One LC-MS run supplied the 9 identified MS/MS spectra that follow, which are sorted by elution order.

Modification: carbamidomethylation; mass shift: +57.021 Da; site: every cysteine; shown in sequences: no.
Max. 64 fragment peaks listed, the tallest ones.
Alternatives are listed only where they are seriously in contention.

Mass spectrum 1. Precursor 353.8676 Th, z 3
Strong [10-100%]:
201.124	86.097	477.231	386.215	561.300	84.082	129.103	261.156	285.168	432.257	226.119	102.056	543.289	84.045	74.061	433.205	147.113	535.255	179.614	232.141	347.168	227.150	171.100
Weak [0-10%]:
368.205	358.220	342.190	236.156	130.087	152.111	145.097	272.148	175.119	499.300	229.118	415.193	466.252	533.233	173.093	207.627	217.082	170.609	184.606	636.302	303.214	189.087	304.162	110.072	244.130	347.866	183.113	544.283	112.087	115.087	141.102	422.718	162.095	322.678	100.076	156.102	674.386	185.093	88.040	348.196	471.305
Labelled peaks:
* 147.113 = y1 +K
* 74.061 = y1^2
* 303.214 = y2 +R
* 152.111 = y2^2
* 432.257 = y3 +E
* 561.300 = y4 +E
* 674.386 = y5 +I
* 285.168 = b2 +RQ
* 386.215 = b3 +T
* 499.300 = b4 +I
* 129.103 = y1-18
* 130.087 = y1-17
* 207.627 = y3-18^2
* 543.289 = y4-18
* 272.148 = y4-18^2
* 368.205 = b3-18
* 184.606 = b3-18^2
* 358.220 = a3
* 471.305 = a4
* 347.866 = p-18^3
* 348.196 = p-17^3
* 415.193 = internal EER
* 84.045 = immonium E-18
* 84.082 = immonium K-17
* 86.097 = immonium L/I
* 102.056 = immonium E
* 112.087 = immonium R-17
Suggested sequence: RQTIEERK (99%)
Source protein: Eukaryotic translation initiation factor 3 subunit A (Eif3a, P23116)
Position in protein: 572-579
Protein's organism: Mus musculus

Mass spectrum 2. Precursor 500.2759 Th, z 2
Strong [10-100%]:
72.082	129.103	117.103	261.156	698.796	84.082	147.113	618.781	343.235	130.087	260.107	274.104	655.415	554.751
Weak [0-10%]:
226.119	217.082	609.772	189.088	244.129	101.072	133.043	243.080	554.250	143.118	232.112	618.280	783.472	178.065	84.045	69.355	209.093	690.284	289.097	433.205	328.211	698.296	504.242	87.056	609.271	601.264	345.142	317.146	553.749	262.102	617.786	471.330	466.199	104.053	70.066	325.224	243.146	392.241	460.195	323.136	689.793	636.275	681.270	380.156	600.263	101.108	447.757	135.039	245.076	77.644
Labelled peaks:
* 147.113 = y1 +K
* 471.330 = y4 +PVK
* 655.415 = y6 +PS
* 328.211 = y6^2
* 783.472 = y8 +GA
* 392.241 = y8^2
* 217.082 = b2 +SE
* 274.104 = b3 +G
* 345.142 = b4 +A
* 129.103 = y1-18
* 130.087 = y1-17
* 447.757 = y9-18^2
* 189.088 = a2
* 317.146 = a4
* 226.119 = internal GAP
* 325.224 = internal PVK
* 70.066 = immonium P
* 72.082 = immonium V
* 84.045 = immonium E-18
* 84.082 = immonium K-17
* 101.108 = immonium K
Suggested sequence: SEGAPSPVKK (99%)
Source protein: Protein ELYS (Ahctf1, Q8CJF7)
Position in protein: 1376-1385
Protein's organism: Mus musculus

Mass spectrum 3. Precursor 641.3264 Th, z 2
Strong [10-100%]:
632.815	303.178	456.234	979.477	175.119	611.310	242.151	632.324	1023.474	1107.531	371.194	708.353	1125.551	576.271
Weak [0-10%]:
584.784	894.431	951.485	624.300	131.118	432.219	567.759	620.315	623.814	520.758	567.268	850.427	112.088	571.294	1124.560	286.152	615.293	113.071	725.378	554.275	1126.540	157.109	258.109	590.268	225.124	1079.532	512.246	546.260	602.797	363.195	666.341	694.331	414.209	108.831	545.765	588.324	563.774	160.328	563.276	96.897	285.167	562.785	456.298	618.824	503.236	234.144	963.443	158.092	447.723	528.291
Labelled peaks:
* 175.119 = y1 +R
* 303.178 = y2 +Q
* 432.219 = y3 +E
* 588.324 = y4 +R
* 725.378 = y5 +H
* 363.195 = y5^2
* 456.234 = y6^2 +W
* 520.758 = y7^2 +E
* 584.784 = y8^2 +Q
* 242.151 = b2 +IQ
* 371.194 = b3 +E
* 694.331 = b5 +WH
* 850.427 = b6 +R
* 979.477 = b7 +E
* 1107.531 = b8 +Q
* 554.275 = b8^2
* 157.109 = y1-18
* 158.092 = y1-17
* 285.167 = y2-18
* 286.152 = y2-17
* 414.209 = y3-18
* 571.294 = y4-17
* 708.353 = y5-17
* 894.431 = y6-17
* 447.723 = y6-17^2
* 1023.474 = y7-17
* 512.246 = y7-17^2
* 576.271 = y8-17^2
* 225.124 = b2-17
* 545.765 = b8-17^2
* 666.341 = a5
* 951.485 = a7
* 632.324 = p-18^2
* 632.815 = p-17^2
* 258.109 = internal QE
* 112.088 = immonium R-17
Suggested sequence: IQEWHREQR (99%)

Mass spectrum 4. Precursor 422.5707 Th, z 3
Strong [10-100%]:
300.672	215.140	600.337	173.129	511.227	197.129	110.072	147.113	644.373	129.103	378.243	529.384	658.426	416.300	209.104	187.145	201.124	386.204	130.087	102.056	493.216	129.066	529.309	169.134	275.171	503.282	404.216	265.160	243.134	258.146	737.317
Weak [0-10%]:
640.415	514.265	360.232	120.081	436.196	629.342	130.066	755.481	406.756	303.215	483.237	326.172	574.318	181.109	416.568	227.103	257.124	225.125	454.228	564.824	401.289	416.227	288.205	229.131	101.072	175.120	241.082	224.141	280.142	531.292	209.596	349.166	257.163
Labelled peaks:
* 147.113 = y1 +K
* 303.215 = y2 +R
* 416.300 = y3 +L
* 529.384 = y4 +L
* 658.426 = y5 +E
* 755.481 = y6 +P
* 378.243 = y6^2
* 406.756 = y7^2 +G
* 529.309 = y10^2 +ASS
* 564.824 = y11^2 +A
* 209.104 = b2 +HA
* 280.142 = b3 +A
* 511.227 = b6 +SSG
* 737.317 = b8 +PE
* 129.103 = y1-18
* 130.087 = y1-17
* 640.415 = y5-18
* 349.166 = b4-18
* 436.196 = b5-18
* 493.216 = b6-18
* 181.109 = a2
* 483.237 = a6
* 416.568 = p-18^3
* 102.056 = immonium E
* 110.072 = immonium H
Suggested sequence: HAASSGPELLRK (99%)
Source protein: Disintegrin and metalloproteinase domain-containing protein 10 (Adam10, O35598)
Position in protein: 201-212
Protein's organism: Mus musculus

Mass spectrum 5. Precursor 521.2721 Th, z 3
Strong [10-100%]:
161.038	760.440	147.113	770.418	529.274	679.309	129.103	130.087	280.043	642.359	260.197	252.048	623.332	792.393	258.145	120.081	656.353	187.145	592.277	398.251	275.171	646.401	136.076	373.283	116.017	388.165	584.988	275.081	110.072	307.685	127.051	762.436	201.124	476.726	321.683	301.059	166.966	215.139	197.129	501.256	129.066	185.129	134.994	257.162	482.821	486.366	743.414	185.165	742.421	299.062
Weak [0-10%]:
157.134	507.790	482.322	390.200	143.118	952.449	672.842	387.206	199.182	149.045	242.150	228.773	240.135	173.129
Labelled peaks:
* 147.113 = y1 +K
* 275.171 = y2 +Q
* 390.200 = y3 +D
* 592.277 = y5 +AM
* 679.309 = y6 +S
* 792.393 = y7 +L
* 529.274 = b5
* 642.359 = b6 +L
* 321.683 = b6^2
* 770.418 = b7 +Q
* 129.103 = y1-18
* 130.087 = y1-17
* 257.162 = y2-18
* 258.145 = y2-17
* 742.421 = a7
Suggested sequence: GRVSELQLSAMDQK (99%)
Source protein: Mitotic spindle assembly checkpoint protein MAD1 (Mad1l1, Q9WTX8)
Position in protein: 164-177
Protein's organism: Mus musculus

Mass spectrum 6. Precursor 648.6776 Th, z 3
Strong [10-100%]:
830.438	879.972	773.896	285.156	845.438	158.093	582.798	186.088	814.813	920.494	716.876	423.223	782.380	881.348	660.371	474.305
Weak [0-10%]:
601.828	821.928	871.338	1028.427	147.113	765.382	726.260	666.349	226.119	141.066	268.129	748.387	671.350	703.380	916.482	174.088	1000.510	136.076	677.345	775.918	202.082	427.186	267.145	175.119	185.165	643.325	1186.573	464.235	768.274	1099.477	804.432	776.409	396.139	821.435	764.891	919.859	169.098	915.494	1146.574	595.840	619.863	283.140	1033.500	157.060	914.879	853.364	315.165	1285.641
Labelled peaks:
* 175.119 = y1 +R
* 474.305 = y4 +VLS
* 660.371 = y6 +AD
* 601.828 = y11^2
* 666.349 = y12^2 +E
* 716.876 = y13^2 +T
* 773.896 = y14^2 +N
* 830.438 = y15^2 +L
* 879.972 = y16^2 +V
* 915.494 = y17^2 +A
* 186.088 = b2 +NA
* 285.156 = b3 +V
* 764.891 = y14-18^2
* 765.382 = y14-17^2
* 821.435 = y15-18^2
* 821.928 = y15-17^2
* 267.145 = b3-18
* 268.129 = b3-17
* 158.093 = a2
Suggested sequence: NAVLNTEARTVDADVLSR (99%)
Source protein: BOS complex subunit NCLN (Ncln, Q8VCM8)
Position in protein: 65-82
Protein's organism: Mus musculus

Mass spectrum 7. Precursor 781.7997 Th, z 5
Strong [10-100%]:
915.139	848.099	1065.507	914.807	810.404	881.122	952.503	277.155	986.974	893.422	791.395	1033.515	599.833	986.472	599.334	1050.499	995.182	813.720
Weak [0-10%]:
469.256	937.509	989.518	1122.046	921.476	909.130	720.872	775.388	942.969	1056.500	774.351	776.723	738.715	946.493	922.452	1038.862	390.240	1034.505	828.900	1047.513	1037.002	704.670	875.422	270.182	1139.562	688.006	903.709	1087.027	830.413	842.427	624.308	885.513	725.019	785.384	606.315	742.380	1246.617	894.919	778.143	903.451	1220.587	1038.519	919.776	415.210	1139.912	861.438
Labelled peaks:
* 599.334 = y10^2
* 720.872 = y12^2 +QD
* 921.476 = y17^2
* 776.723 = y21^3
* 810.404 = y22^3 +T
* 848.099 = y23^3 +L
* 881.122 = y24^3 +V
* 914.807 = y25^3 +T
* 952.503 = y26^3 +L
* 995.182 = y27^3 +Q
* 1038.862 = y28^3 +M
* 277.155 = b2 +IY
* 390.240 = b3 +I
* 606.315 = b5 +TD
* 791.395 = b7 +GQ
* 1050.499 = b9 +MQ
* 1246.617 = b11-18
* 599.833 = y10^2 M+1
* 915.139 = y25^3 M+1
Suggested sequence: IYITDGQMQLTVLTDRSQGGSSLQDGSLELMVHRR (90%)
Source protein: Lysosomal alpha-mannosidase (Man2b1, O09159)
Position in protein: 783-817
Protein's organism: Mus musculus

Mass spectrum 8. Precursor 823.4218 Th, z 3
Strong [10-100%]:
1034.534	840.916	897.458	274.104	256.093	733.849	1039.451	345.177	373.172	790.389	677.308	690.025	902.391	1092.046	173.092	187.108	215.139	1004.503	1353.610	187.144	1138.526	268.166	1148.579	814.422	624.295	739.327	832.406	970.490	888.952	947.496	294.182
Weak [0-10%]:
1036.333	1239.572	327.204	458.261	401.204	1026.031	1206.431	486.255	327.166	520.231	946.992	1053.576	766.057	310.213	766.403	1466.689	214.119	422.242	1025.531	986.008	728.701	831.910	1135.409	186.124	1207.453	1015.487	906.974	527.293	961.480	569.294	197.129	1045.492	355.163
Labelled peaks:
* 1053.576 = y8
* 527.293 = y8^2
* 906.974 = y14^2
* 986.008 = y16^2 +SA
* 1034.534 = y17^2 +P
* 1092.046 = y18^2 +D
* 1148.579 = y19^2 +L
* 766.057 = y19^3
* 173.092 = b2 +AT
* 401.204 = b4 +LD
* 1025.531 = y17-18^2
* 268.166 = b3-18
* 1026.031 = y17-18^2 M+1
Suggested sequence: ATLDPSAPRDYIDTYLLRMEK (90%)
Source protein: Cytochrome P450 2B9 (Cyp2b9, P12790)
Position in protein: 254-274
Protein's organism: Mus musculus

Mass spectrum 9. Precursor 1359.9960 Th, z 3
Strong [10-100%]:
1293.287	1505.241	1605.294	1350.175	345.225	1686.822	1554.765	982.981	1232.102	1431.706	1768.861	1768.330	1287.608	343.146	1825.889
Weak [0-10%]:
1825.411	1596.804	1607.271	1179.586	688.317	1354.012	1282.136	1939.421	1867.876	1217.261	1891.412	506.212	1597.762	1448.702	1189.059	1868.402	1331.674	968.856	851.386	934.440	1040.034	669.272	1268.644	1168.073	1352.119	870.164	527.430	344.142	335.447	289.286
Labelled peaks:
* 345.225 = y3 +IGR
* 934.440 = y9
* 982.981 = y18^2
* 1168.073 = y21^2 +EQL
* 1232.102 = y22^2 +Q
* 1350.175 = y24^2 +HV
* 1431.706 = y25^2 +Y
* 1505.241 = y26^2 +F
* 1554.765 = y27^2 +V
* 1605.294 = y28^2 +T
* 1686.822 = y29^2 +Y
* 1939.421 = y33^2
* 1293.287 = y33^3
* 688.317 = b6-18
* 851.386 = b7-18
* 1597.762 = b13-18
* 343.146 = internal PMN
* 669.272 = internal PMNYY
Suggested sequence: SLPMNYYTVFYHVQEQLPRDSFIVSEGANTMDIGR (90%)
Source protein: 2-hydroxyacyl-CoA lyase 1 (Hacl1, Q9QXE0)
Position in protein: 375-409
Protein's organism: Mus musculus

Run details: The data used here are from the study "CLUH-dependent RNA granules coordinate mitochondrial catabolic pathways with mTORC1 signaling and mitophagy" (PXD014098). The sample originates from Mus musculus. The sample: material: primary hepatocytes; genotype: liver-specific Cluh knockout. Enzyme used for proteolysis: trypsin. Acquisition details: instrument Q Exactive, fragmentation HCD.